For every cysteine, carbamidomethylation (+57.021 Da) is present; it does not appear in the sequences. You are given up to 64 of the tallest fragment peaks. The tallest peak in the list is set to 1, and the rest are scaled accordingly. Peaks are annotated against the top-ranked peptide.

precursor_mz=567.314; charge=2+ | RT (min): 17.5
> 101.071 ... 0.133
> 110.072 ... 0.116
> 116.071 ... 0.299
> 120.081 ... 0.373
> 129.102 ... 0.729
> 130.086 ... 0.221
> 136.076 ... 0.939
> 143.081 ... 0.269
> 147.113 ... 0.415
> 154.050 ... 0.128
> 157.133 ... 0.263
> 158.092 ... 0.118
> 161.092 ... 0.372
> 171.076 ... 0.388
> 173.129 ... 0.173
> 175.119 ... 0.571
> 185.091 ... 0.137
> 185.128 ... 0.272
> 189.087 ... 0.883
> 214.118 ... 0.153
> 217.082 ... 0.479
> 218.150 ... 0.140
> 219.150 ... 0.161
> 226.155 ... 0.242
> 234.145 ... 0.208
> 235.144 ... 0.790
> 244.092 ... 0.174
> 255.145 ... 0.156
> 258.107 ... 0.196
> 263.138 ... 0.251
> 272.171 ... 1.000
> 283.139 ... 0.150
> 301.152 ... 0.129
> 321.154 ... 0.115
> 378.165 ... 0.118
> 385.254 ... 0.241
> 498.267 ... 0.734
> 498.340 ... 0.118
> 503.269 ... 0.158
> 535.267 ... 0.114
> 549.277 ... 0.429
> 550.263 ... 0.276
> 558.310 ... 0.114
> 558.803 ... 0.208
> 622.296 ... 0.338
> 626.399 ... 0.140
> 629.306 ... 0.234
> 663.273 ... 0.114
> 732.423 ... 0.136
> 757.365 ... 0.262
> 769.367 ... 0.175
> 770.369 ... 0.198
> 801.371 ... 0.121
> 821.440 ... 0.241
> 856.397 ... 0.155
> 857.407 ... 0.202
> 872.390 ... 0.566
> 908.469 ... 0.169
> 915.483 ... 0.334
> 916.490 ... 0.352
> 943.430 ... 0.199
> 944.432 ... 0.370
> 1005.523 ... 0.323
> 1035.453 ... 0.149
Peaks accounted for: 147.113 y1, 234.145 y2, 821.440 y7, 908.469 y8, 1005.523 y9, 503.269 y9++, 226.155 b2, 129.102 y1-H2O, 130.086 y1-NH3, 770.369 b7-NH3, 558.310 parent-H2O++, 558.803 parent-NH3++, 120.081 immonium F
Best match: KPSPTFELSK
How sure: 99%
Theoretical neutral mass: 1132.6128 Da
Bond coverage: 5 of 9
Protein: NAD(P)H-quinone oxidoreductase subunit H, chloroplastic (ndhH, P56753)
Taxon: Arabidopsis thaliana
Measured neutral mass: 1132.613 Da
Residues the ladder does not order: P4-L8

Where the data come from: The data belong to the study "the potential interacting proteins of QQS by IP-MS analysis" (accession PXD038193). The sample analysed here came from Arabidopsis thaliana. Sample conditions: material: anthers; time: flower stage 12-15; genotype: QQS overexpression (35S:QQS-GFP); extract: anti-GFP immunoprecipitation. Protease for the digest: trypsin. Run on LTQ, fragmented with HCD.